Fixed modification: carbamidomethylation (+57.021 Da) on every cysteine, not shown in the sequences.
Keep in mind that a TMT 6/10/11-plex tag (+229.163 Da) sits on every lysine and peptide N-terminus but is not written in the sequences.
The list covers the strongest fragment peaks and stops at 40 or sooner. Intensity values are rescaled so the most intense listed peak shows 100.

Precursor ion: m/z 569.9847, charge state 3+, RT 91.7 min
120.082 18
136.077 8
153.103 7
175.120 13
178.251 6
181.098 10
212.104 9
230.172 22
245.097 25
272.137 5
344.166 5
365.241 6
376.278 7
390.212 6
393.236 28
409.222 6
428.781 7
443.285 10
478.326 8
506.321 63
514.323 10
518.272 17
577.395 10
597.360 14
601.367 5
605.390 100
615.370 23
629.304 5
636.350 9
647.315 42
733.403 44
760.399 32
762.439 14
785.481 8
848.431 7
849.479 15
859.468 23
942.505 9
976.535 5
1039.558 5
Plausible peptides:
1) YLVPM(+15.99)VIEQTNR	90%
2) YLVP(+15.99)MVIEQTNR	10%
Localization is not certain.
Monoisotopic mass: 1706.9228 Da | Bond coverage: 9 of 11 | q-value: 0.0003 | Source protein: ATP-dependent Clp protease proteolytic subunit 2 (clpP2, Q24S49) | Position in protein: 3-14 | Protein's organism: Desulfitobacterium hafniense | Neutral mass: 1706.932 Da | Stretches of unproven order: P4-M5, T10-N11
Peaks accounted for for the leading candidate: imm(Y) (136.077); y_1 (175.120); tag ion (230.172); PM(+15.99) internal (245.097); y_2-NH3 (272.137); VPM(+15.99) internal (344.166); a_1 (365.241); y_3 (390.212); b_1 (393.236); a_2 (478.326); b_2 (506.321); y_4 (518.272); a_3 (577.395); b_3 (605.390); y_5-H2O (629.304); y_5 (647.315); y_6 (760.399); b_5-CH4SO (785.481); b_5 (849.479); y_7 (859.468); y_8-CH4SO (942.505); y_9-CH4SO (1039.558)

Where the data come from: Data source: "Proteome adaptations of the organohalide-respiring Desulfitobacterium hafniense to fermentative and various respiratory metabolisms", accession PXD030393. The sample derives from Desulfitobacterium hafniense DCB-2. Sample conditions: strain: DCB-2; material: cells; extract: OFF-Gel peptide fraction; fraction: 07. The peptides come from proteins digested with trypsin. Instrument = Orbitrap Fusion Lumos; fragmentation = HCD.